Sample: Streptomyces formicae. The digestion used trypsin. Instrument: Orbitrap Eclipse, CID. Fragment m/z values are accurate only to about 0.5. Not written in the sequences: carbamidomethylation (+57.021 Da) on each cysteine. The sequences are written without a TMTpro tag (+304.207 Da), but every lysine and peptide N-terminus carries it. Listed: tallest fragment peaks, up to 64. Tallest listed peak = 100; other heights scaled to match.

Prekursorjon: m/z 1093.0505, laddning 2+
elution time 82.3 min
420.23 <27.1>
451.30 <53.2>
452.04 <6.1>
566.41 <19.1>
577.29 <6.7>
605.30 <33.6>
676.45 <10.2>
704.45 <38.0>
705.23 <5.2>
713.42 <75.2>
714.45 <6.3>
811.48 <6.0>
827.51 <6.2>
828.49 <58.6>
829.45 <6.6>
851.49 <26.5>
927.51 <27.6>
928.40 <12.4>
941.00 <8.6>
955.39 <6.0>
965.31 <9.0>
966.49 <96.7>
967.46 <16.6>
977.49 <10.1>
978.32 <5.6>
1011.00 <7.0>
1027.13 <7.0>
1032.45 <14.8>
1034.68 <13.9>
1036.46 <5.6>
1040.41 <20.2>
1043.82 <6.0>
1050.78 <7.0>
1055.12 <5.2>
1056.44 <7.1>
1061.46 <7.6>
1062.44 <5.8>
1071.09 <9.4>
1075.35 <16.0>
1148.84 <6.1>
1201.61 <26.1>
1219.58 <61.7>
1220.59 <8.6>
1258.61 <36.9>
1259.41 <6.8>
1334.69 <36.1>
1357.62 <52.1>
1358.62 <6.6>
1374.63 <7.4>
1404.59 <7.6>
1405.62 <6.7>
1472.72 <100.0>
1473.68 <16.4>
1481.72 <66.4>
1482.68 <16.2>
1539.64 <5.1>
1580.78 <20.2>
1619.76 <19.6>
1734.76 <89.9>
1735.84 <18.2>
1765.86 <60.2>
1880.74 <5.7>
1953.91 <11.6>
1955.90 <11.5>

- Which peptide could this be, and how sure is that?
  1. DGQVFDEYVDFDK (99%)

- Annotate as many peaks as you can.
  b1+: 420.23
y1+: 451.30
y2+: 566.41
a3+: 577.29
b3+: 605.30
a4+: 676.45
b4+: 704.45
y3+: 713.42
y3+ isotope: 714.45
y4-NH3+: 811.48
y4+: 828.49
y4+ isotope: 829.45
b5+: 851.49
y5+: 927.51
y5+ isotope: 928.40
b6+: 966.49
b6+ isotope: 967.46
y7-H2O+: 1201.61
y7+: 1219.58
y7+ isotope: 1220.59
b8+: 1258.61
b8+ isotope: 1259.41
y8+: 1334.69
b9+: 1357.62
b9+ isotope: 1358.62
b10+: 1472.72
b10+ isotope: 1473.68
y9+: 1481.72
y9+ isotope: 1482.68
y10+: 1580.78
b11+: 1619.76
b12+: 1734.76
b12+ isotope: 1735.84
y12+: 1765.86

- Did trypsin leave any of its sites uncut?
  None.

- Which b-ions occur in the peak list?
  b1, b3, b4, b5, b6, b8, b9, b10, b11 and b12.